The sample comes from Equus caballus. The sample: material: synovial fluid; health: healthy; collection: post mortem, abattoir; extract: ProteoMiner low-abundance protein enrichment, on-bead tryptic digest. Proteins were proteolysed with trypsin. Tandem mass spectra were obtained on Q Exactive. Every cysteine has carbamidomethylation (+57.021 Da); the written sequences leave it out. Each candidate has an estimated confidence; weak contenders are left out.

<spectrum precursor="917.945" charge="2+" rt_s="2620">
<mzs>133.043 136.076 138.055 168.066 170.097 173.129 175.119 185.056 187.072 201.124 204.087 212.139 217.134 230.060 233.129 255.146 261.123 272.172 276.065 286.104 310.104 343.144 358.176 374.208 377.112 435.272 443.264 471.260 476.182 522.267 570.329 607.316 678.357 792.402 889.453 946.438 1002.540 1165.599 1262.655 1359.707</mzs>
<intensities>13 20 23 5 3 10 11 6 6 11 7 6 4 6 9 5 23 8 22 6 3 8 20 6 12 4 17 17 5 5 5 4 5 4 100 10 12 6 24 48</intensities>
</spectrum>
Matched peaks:
m/z 133.043: Imm-C(cam)
m/z 136.076: Imm-Y
m/z 173.129: a2
m/z 175.119: y1
m/z 201.124: b2
m/z 233.129: int PY-CO
m/z 255.146: y2-NH3
m/z 261.123: int PY
m/z 272.172: y2
m/z 276.065: int CD
m/z 343.144: b3-H2O
m/z 358.176: int PPY
m/z 374.208: int PYI
m/z 377.112: int TCD
m/z 471.260: int PPYI
m/z 476.182: b4
m/z 522.267: y4
m/z 678.357: y6
m/z 792.402: y7
m/z 889.453: y8
m/z 946.438: b8
m/z 1002.540: y9
m/z 1165.599: y10
m/z 1262.655: y11
m/z 1359.707: y12
Likeliest peptide: VTCDPPYIPNGVYSPR
ID confidence: 99%
Calculated monoisotopic mass: 1833.8720 Da; Intensity explained: 80%; Bonds covered: 11 of 15; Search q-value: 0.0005; Specificity: one end was not made by the enzyme